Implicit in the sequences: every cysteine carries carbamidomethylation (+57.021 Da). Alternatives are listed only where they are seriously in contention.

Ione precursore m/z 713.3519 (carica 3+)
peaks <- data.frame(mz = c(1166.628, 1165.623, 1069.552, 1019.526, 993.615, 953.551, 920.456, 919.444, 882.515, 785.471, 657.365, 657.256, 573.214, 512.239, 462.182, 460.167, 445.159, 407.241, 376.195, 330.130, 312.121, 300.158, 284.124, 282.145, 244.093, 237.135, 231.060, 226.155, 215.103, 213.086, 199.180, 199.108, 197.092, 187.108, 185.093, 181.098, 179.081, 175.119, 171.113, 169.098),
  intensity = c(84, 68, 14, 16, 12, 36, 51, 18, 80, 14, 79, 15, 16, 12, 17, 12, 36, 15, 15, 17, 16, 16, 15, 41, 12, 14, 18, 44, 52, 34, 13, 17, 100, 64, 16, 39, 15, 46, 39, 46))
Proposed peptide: [Acetyl]-ATDDQTPTTPDAPKPALGGSR
Certainty: 0.99
Formula: C89H144N26O35
Theoretical neutral mass: 2137.0287 Da
Precursor mass error: +2.4 ppm
Matched intensity: 84%
Cleavages seen: 11 of 20
Neutral mass: 2137.034 Da
Assigned peaks: 169.098: int. AP, 171.113: int. LG, 175.119: y1+, 181.098: int. TP-H2O, 185.093: int. PD-CO, 187.108: a2+, 197.092: b2-H2O+, 199.108: int. TP, 213.086: int. PD, 215.103: b2+, 226.155: int. PK, 231.060: int. DD, 244.093: int. DQ, 282.145: int. TPT-H2O, 284.124: int. PDA, 300.158: int. TPT, 312.121: b3-H2O+, 330.130: b3+, 376.195: y4+, 445.159: b4+, 460.167: int. TDDQ, 512.239: int. PTTPD, 573.214: b5+, 657.365: y7+, 785.471: y8+, 882.515: y9+, 953.551: y10+, 1165.623: y12+, 1166.628: y12+ 13C

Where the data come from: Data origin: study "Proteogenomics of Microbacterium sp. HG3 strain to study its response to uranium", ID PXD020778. The sample was taken from Microbacterium sp. The proteins were cleaved with trypsin. The instrument used was Q Exactive HF.